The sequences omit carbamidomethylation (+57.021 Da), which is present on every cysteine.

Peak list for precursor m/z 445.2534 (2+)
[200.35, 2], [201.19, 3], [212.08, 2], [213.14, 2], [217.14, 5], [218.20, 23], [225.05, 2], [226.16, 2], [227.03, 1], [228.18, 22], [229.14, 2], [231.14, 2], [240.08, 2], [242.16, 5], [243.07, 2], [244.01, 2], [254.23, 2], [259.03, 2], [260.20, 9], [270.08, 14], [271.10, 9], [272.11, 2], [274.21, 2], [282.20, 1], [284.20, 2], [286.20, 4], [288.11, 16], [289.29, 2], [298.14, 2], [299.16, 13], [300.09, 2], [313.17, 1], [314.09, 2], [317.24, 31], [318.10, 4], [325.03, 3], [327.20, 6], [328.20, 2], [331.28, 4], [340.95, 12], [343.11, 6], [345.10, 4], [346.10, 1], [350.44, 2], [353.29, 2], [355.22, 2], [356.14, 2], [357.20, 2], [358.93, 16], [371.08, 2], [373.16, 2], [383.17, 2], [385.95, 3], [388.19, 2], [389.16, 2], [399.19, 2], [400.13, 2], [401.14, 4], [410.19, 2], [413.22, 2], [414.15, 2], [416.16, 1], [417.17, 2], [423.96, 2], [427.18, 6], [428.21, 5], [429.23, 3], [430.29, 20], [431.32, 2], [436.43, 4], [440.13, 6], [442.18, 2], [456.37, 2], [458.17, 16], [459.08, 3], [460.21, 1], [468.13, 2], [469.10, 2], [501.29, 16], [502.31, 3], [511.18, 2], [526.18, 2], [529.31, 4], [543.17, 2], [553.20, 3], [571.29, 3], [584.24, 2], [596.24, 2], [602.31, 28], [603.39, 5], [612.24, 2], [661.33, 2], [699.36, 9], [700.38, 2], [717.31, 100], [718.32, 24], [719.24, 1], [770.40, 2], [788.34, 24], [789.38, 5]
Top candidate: TADTAIGIK (very strong)
PTMs: none
Formula: C38H68N10O14
Share of listed intensity explained: 55%
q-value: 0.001
Organism: Bacillus subtilis
Neutral mass: 888.492 Da
Ions assigned:
y7 717.31
y3 317.24
y6 602.31
y7 iso1 718.32
y8 788.34
y4 430.29
y5 501.29
b3 288.11
b3-H2O 270.08
y3-H2O 299.16
y7-H2O 699.36
y2 260.20
y8 iso1 789.38
y2-H2O 242.16
y6 iso1 603.39
y5 iso1 502.31
y8-H2O 770.40
b7-H2O 612.24
b4-H2O 371.08
b4 389.16
b5-H2O 442.18
y4 iso1 431.32

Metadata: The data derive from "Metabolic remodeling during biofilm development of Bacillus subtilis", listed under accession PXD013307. The sample was obtained from Bacillus subtilis subsp. subtilis NCIB 3610 = ATCC 6051 = DSM 10. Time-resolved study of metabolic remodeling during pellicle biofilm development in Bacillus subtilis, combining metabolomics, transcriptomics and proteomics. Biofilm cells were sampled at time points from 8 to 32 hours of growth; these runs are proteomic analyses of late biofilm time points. The sample: strain: NCIB 3610; material: pellicle biofilm cells; time: 32 h. Proteins were subjected to digestion with trypsin. Precursors were fragmented using HCD. Fragment tolerance: 0.5 m/z.